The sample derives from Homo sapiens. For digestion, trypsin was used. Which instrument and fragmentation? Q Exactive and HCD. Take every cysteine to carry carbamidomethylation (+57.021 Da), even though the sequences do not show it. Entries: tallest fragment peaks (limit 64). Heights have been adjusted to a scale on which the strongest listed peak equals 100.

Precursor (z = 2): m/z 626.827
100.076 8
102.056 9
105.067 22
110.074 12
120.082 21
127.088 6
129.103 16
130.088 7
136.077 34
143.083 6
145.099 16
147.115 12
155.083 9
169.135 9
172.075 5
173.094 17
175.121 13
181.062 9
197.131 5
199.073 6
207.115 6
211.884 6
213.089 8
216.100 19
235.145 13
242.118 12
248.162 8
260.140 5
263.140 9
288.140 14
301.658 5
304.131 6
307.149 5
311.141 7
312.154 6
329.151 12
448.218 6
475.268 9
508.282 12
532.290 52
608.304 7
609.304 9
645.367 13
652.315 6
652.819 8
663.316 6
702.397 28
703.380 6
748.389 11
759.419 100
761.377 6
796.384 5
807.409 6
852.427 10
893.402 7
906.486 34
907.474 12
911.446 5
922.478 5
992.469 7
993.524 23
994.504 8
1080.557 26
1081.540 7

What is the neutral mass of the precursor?
1251.639 Da = 2 × (m/z − 1.00728).

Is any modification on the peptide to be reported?
No, none.

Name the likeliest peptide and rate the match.
ATSSFGGLGGGSVR
How sure: high

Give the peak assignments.
y1: 175.121
y5: 475.268
y6: 532.290
y8: 702.397
y9: 759.419
y10: 906.486
y11: 993.524
y12: 1080.557
b2: 173.094
b2-H2O: 155.083
b3-H2O: 242.118
b4-H2O: 329.151
a2: 145.099
int GGG: 172.075
immonium F: 120.082

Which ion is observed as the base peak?
The signal at m/z 759.419 is annotated y9: the last 9 residues (GGLGGGSVR), charge 1+.

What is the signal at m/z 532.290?
Identity of m/z 532.290: y6 - the last 6 residues (GGGSVR), charge 1+.

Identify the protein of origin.
Keratin, type I cytoskeletal 19 (KRT19, P08727), residues 11 to 24.